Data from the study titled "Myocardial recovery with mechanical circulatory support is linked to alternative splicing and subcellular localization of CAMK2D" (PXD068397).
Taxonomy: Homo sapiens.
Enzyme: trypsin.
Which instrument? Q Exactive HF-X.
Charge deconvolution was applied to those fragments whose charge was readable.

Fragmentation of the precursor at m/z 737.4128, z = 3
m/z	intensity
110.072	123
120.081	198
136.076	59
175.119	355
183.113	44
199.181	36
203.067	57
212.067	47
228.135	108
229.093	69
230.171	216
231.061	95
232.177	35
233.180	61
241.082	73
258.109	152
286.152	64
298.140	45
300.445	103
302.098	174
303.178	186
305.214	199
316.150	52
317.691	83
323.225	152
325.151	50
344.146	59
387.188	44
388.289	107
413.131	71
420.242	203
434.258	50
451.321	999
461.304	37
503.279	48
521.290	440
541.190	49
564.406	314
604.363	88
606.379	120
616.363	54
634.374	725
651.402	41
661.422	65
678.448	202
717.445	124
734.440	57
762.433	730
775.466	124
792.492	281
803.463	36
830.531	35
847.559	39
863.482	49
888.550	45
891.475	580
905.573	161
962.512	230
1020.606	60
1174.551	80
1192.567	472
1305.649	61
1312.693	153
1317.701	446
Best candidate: [+304.2071]-DTLQEAN[+0.9840]DILNNLK[+304.2071]
Confidence in the match: 95%
Modifications: a TMTpro tag on the N-terminus, deamidation on N7 and a TMTpro tag on K14
Elemental formula: C83[13C]14H162N20[15N]4O33
Share of listed intensity explained: 67%
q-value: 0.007
Protein match: Laminin subunit gamma-1 (LAMC1, P11047)
Protein's organism: Homo sapiens
Peak labels:
ion	m/z
int. N[+0.9840]D-CO	203.07
int. LN	228.14
int. NN	229.09
int. N[+0.9840]D	231.06
int. QE	258.11
int. AN[+0.9840]D	302.10
tag ion	305.21
int. N[+0.9840]DI	344.15
b1	420.24
y1	451.32
b2-H2O	503.28
b2	521.29
y2	564.41
a3	606.38
b3-H2O	616.36
b3	634.37
y3-NH3	661.42
y3	678.45
a4	734.44
b4	762.43
y4-NH3	775.47
y4	792.49
a5	863.48
y5-NH3	888.55
b5	891.48
y5	905.57
b6	962.51
b8-H2O	1174.55
b8	1192.57
b9	1305.65